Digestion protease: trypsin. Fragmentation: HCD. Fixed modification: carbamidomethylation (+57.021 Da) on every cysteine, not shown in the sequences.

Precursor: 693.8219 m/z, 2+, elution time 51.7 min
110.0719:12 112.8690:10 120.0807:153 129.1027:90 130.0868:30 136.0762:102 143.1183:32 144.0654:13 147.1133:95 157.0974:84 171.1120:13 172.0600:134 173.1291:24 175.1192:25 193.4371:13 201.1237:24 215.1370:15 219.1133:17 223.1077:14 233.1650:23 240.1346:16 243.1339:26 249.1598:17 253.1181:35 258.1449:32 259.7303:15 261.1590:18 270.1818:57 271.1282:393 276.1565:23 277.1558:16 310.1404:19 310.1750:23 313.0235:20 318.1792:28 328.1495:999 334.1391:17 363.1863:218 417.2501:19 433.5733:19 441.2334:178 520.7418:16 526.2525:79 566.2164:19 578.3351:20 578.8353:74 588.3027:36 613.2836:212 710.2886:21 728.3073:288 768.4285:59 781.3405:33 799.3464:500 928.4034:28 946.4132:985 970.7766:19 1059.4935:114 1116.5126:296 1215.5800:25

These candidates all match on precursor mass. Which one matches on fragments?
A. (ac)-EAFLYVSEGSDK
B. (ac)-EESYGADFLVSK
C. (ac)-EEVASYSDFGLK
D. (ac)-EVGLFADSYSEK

Choice D, (ac)-EVGLFADSYSEK. The number of matched b and y ions is 3 for A, 3 for B, 3 for C and 16 for D.

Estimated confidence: high, 99%
Peak identities: 120.0807 F immonium; 129.1027 y1-H2O; 130.0868 y1-NH3; 136.0762 Y immonium; 143.1183 internal GL-CO; 144.0654 a1; 147.1133 y1; 157.0974 internal VG; 171.1120 internal GL; 172.0600 b1; 219.1133 internal FA; 233.1650 internal LF-CO; 243.1339 a2; 253.1181 b2-H2O; 258.1449 y2-H2O; 261.1590 internal LF; 270.1818 internal VGL; 271.1282 b2; 276.1565 y2; 310.1404 b3-H2O; 318.1792 internal GLF; 328.1495 b3; 334.1391 internal FAD; 363.1863 y3; 417.2501 internal VGLF; 441.2334 b4; 526.2525 y4; 588.3027 b5; 613.2836 y5; 710.2886 y6-H2O; 728.3073 y6; 781.3405 y7-H2O; 799.3464 y7; 928.4034 y8-H2O; 946.4132 y8; 1059.4935 y9; 1116.5126 y10; 1215.5800 y11